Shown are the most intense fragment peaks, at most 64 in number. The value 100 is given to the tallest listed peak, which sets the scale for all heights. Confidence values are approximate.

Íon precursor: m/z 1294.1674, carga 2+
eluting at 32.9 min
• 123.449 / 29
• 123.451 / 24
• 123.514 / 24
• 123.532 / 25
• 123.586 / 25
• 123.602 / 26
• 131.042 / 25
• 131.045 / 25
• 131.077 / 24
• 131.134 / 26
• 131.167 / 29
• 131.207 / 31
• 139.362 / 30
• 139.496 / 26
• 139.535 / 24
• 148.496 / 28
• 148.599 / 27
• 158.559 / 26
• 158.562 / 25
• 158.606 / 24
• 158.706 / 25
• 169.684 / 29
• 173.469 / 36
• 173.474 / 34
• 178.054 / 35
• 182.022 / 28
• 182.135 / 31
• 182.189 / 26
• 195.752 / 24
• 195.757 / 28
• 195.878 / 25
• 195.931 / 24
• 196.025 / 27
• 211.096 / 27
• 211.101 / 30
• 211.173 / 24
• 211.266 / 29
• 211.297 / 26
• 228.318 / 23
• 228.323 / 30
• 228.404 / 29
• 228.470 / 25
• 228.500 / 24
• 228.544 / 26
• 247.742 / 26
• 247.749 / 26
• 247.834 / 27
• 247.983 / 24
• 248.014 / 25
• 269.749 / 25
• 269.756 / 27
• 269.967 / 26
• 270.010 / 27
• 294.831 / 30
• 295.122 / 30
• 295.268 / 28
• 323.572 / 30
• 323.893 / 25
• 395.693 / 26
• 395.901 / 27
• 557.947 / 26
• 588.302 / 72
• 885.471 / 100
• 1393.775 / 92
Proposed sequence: VYEFNAEEIVPQVALPSLPENTK (confidence 0.60)
Ions assigned: 588.302 y5; 885.471 y8; 1393.775 y13

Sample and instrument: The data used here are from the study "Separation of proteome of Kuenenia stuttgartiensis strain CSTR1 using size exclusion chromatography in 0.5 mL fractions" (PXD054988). Species sampled: Candidatus Kuenenia stuttgartensis. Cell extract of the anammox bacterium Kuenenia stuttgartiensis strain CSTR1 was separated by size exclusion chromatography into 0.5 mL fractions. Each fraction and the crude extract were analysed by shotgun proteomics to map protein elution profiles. Recorded for this sample: run type: fraction series; strain: CSTR1; material: cell extract; extract: size exclusion fraction F17 (0.5 mL); fraction: F17. Proteins were cut into peptides with trypsin. Spectra were recorded on Orbitrap Fusion using HCD fragmentation.